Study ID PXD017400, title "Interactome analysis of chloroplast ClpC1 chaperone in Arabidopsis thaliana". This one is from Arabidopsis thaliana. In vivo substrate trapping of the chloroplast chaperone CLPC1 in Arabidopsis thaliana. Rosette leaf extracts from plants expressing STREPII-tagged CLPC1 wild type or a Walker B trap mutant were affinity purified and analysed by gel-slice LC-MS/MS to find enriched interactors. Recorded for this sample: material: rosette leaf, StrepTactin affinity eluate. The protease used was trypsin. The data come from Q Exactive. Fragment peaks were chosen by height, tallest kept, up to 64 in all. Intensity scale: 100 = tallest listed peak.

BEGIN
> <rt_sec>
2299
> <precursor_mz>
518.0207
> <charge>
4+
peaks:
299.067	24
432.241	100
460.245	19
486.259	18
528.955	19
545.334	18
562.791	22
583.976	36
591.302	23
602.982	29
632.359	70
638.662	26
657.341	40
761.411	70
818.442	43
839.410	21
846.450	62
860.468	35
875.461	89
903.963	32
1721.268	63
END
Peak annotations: 432.241 is y4, 545.334 is y5, 632.359 is y6, 761.411 is y7, 860.468 is y8, 846.450 is y14²⁺, 903.963 is y15²⁺, 602.982 is y15³⁺, 657.341 is y16³⁺, 839.410 is b14-NH3²⁺
Assignment: VYDDEVRK[+57.0215]FVESLGVEK (40%) or VYDDE[+57.0215]VRKFVESLGVEK (15%) or VYDD[+57.0215]EVRKFVESLGVEK (15%)
These differ only in where the modification sits.